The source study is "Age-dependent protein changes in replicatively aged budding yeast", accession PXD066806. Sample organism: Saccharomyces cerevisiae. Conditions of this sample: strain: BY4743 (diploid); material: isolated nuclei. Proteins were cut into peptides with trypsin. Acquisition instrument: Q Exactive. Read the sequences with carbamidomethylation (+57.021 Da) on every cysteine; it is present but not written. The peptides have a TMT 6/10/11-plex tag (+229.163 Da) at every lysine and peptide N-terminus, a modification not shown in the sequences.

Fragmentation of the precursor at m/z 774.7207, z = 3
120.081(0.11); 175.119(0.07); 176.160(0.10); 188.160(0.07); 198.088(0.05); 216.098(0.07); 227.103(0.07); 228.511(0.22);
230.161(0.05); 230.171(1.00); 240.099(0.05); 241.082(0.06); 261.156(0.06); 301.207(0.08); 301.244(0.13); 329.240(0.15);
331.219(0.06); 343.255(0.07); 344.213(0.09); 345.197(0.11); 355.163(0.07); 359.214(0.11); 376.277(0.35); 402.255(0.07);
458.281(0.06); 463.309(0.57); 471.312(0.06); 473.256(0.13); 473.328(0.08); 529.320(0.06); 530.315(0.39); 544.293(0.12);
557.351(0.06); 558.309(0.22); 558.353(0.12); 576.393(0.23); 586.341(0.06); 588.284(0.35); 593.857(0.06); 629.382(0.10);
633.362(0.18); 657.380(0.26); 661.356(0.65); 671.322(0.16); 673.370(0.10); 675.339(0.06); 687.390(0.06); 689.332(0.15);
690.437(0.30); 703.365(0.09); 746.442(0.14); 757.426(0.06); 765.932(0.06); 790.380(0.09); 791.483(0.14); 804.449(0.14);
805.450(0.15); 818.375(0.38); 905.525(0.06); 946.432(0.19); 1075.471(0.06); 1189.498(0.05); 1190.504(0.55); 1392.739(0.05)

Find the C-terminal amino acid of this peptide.
It is lysine (K).

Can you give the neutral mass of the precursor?
From (m/z − 1.00728) × 3 we get 2321.140 Da.

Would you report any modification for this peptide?
No.

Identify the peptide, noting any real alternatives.
NEDTEQEDINNTNLSK
Conf.: very strong
Next best: n/a

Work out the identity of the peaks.
230.171,cleaved tag
344.213,b1
376.277,y1
463.309,y2
473.256,b2
576.393,y3
588.284,b3
671.322,b4-H2O
689.332,b4
690.437,y4
790.380,a5
791.483,y5
818.375,b5
905.525,y6
946.432,b6
1075.471,b7
1190.504,b8

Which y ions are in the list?
y1, y2, y3, y4, y5 and y6.

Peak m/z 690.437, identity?
m/z 690.437 represents y4, namely the last 4 residues (NLSK), charge 1+.

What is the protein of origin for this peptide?
Histidine permease (HIP1, P06775), residues 73 to 88.